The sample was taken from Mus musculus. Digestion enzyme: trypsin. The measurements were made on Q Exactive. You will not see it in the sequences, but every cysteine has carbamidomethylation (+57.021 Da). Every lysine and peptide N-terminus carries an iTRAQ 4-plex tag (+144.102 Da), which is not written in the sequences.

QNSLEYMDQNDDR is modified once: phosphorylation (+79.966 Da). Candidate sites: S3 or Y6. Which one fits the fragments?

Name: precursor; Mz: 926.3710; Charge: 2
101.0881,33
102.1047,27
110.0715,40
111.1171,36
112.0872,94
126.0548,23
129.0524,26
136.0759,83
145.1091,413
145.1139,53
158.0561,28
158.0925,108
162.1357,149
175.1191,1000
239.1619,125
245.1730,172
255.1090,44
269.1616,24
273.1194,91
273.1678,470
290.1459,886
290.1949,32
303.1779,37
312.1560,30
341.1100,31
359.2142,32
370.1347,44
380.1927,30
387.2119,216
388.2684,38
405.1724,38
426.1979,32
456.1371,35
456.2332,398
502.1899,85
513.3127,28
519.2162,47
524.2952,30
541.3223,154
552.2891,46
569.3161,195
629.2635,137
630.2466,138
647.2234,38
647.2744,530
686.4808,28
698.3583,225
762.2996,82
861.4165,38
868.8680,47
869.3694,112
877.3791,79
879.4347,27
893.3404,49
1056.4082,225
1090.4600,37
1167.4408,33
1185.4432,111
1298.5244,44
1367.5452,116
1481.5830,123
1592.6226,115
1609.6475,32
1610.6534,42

The modification is assigned to S3: QNS(ph)LEYMDQNDDR. The modification must be on S3, not on Y6, to fit y8 at 1056.4082, y9 at 1185.4432 and y10 at 1298.5244.

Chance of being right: 0.99
Assigned peaks: 112.0872 -> Imm-R-NH3; 136.0759 -> Imm-Y; 145.1091 -> cleaved tag; 158.0925 -> y1-NH3; 175.1191 -> y1; 245.1730 -> a1; 273.1194 -> y2-NH3; 273.1678 -> b1; 290.1459 -> y2; 359.2142 -> a2; 387.2119 -> b2; 405.1724 -> y3; 456.2332 -> b3-H3PO4; 502.1899 -> y4-NH3; 519.2162 -> y4; 569.3161 -> b4-H3PO4; 629.2635 -> y5-H2O; 630.2466 -> y5-NH3; 647.2744 -> y5; 698.3583 -> b5-H3PO4; 762.2996 -> y6; 861.4165 -> b6-H3PO4; 877.3791 -> prec-H3PO4 2+; 893.3404 -> y7; 1056.4082 -> y8; 1167.4408 -> y9-H2O; 1185.4432 -> y9; 1298.5244 -> y10; 1367.5452 -> y11-H3PO4; 1481.5830 -> y12-H3PO4